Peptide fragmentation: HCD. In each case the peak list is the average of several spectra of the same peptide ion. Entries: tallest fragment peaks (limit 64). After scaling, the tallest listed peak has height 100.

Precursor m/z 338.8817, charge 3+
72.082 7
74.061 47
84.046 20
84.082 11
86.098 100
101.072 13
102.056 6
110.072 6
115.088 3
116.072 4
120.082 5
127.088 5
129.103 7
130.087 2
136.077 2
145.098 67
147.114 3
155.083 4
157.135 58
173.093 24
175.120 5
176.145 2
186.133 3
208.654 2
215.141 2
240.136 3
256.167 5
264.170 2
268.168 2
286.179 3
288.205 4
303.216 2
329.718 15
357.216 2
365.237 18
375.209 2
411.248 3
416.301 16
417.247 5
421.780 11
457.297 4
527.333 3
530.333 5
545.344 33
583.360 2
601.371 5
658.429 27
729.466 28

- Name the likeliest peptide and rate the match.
  TALAIELRK (99%)

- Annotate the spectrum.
  74.061: y1(2+) | 84.046: imm. E-18 | 84.082: imm. K-17 | 86.098: imm. L/I | 102.056: imm. E | 129.103: y1-18 | 130.087: y1-17 | 145.098: a2 | 147.114: y1 | 155.083: b2-18 | 173.093: b2 | 208.654: y3(2+) | 256.167: internal ALA | 264.170: y4-18(2+) | 268.168: b3-18 | 286.179: b3 | 303.216: y2 | 329.718: y5(2+) | 357.216: b4 | 365.237: y6(2+) | 416.301: y3 | 421.780: y7(2+) | 457.297: y8(2+) | 527.333: y4-18 | 545.344: y4 | 658.429: y5 | 729.466: y6

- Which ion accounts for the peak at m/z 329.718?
  The peak at m/z 329.718 is the ion y5(2+), which here means the last 5 residues (IELRK), charge 2+.

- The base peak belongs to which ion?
  Peak m/z 86.098 -> imm. L/I: the immonium ion of leucine or isoleucine.